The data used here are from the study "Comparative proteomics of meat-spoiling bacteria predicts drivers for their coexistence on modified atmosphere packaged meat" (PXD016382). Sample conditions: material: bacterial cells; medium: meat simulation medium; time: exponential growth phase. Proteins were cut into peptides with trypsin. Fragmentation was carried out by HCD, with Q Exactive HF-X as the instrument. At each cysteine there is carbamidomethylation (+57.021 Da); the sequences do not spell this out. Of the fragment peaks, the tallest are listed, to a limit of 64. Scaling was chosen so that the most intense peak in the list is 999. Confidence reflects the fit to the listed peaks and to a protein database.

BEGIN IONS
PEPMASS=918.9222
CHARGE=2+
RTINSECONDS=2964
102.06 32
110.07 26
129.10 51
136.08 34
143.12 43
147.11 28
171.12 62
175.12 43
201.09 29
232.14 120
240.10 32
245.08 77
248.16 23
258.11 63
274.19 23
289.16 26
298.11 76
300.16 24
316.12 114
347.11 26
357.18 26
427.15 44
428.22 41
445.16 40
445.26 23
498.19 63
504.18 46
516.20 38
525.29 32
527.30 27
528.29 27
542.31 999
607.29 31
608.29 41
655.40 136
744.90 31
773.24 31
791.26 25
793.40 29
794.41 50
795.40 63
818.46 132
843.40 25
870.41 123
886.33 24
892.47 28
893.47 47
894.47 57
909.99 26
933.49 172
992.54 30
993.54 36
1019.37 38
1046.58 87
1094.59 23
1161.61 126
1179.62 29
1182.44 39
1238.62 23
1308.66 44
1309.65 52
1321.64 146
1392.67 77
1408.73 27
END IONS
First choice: EADEACDLDYIPNVGR (prob. 0.99)
Modifications: only the fixed ones
Chemical formula: C76H117N21O30S
Calculated mass: 1835.7996 Da
Error: +16.5 ppm
Share of listed intensity explained: 66%
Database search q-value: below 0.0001
Protein match: 3-oxoacyl-[acyl-carrier-protein] synthase 2 (fabF, A0A2R7ZZI3)
Protein positions: 368-383
Protein's organism: Carnobacterium divergens
Precursor neutral mass: 1835.830 Da
Stretches of unproven order: E1-A2, N13-V14
Assigned peaks:
- y1, 175.12
- y2, 232.14
- y4, 445.26
- y5, 542.31
- y6, 655.40
- y7, 818.46
- y8, 933.49
- y9, 1046.58
- y10, 1161.61
- y11, 1321.64
- y12, 1392.67
- b2, 201.09
- b3, 316.12
- b4, 445.16
- b5, 516.20
- b7, 791.26
- b10, 1182.44
- b3-H2O, 298.11
- b4-H2O, 427.15
- b5-H2O, 498.19
- b8-H2O, 886.33
- a1, 102.06
- internal DE, 245.08
- internal ACD, 347.11
- internal CDLD, 504.18
- imm(Y), 136.08